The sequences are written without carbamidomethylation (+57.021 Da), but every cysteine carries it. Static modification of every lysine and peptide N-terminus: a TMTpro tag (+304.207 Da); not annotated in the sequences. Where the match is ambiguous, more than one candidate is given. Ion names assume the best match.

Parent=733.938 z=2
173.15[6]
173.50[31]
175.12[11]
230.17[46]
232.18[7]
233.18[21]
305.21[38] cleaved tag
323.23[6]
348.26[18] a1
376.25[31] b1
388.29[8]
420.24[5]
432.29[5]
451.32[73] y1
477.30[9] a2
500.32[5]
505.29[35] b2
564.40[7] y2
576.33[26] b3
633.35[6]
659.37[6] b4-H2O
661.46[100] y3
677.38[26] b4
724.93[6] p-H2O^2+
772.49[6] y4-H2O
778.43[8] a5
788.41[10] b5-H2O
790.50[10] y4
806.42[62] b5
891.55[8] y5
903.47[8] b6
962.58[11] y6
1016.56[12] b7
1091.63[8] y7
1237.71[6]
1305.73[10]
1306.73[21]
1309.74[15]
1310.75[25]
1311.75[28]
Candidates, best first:
* AEATEPLK (confidence 99%)
PTMs: only the fixed ones | Theoretical neutral mass: 1465.8637 Da | Share of listed intensity explained: 66% | Cleavages seen: 7 of 7 | Protein's organism: Rattus norvegicus | Order taken from the database: none

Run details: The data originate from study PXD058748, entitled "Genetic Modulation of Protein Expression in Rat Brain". Taxon: Rattus norvegicus. The peptides come from proteins digested with trypsin. Data were collected with HCD fragmentation on Orbitrap Fusion.